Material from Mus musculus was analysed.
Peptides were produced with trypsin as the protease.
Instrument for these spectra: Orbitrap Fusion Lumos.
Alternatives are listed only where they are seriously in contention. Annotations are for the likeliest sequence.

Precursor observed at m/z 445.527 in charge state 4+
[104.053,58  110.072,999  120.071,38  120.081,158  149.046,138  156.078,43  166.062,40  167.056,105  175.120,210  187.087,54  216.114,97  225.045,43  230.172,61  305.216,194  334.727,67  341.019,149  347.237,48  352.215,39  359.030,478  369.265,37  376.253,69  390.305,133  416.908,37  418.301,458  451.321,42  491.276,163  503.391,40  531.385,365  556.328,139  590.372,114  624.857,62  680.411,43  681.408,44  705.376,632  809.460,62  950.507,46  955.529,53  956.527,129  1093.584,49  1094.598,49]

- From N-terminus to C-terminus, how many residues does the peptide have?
  9 amino acid residues.

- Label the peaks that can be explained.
  175.120 [y1 +R], 556.328 [y6²⁺], 624.857 [y7²⁺ +H], 416.908 [y7³⁺], 681.408 [y8²⁺ +I], 418.301 [b1 +(+304.21)-I], 531.385 [b2 +I], 334.727 [b3²⁺ +H], 390.305 [a1], 503.391 [a2], 110.072 [imm H], 120.081 [imm F], 305.216 [cleaved tag]

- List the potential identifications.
  (+304.21)-IIHFEIK(+304.21)DR
How sure: fairly confident
Could also be: nothing close

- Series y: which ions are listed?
  y1, y6, y7 and y8.

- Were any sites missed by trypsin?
  1 altogether: after K7.